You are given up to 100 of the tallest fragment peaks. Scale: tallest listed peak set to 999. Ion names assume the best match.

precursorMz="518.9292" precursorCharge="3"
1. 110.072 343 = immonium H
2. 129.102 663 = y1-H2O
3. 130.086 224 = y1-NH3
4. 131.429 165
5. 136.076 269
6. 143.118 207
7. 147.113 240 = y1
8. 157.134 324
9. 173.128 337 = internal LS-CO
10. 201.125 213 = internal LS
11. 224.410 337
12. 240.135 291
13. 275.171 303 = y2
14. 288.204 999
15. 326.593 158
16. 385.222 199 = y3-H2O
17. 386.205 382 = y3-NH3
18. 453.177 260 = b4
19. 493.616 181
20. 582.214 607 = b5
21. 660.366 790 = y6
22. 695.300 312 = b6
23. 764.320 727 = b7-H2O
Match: [+27.9949]-SAEHELSLGSLQQK - 35% / another sequence or form - 65%

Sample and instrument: Species: Sordaria macrospora. Proximity labeling (BioID) with a smaller miniTurboID biotin ligase was tested in the filamentous fungus Sordaria macrospora, using the STRIPAK interactor SCI1 as bait. Strains expressing SCI1-TurboID, SCI1-miniTurboID (complementing a sci1 deletion) or free TurboID (control) were grown in three biological replicates, and biotinylated proteins were enriched and identified by label-free LC-MS. Sample conditions: material: mycelium, biotin affinity-enriched proteins; medium: Biomalt maize medium. The peptides come from proteins digested with trypsin. Instrument for these spectra: Q Exactive HF. The peak lists were processed by MaxQuant, which moves fragments of known charge to their 1+ m/z.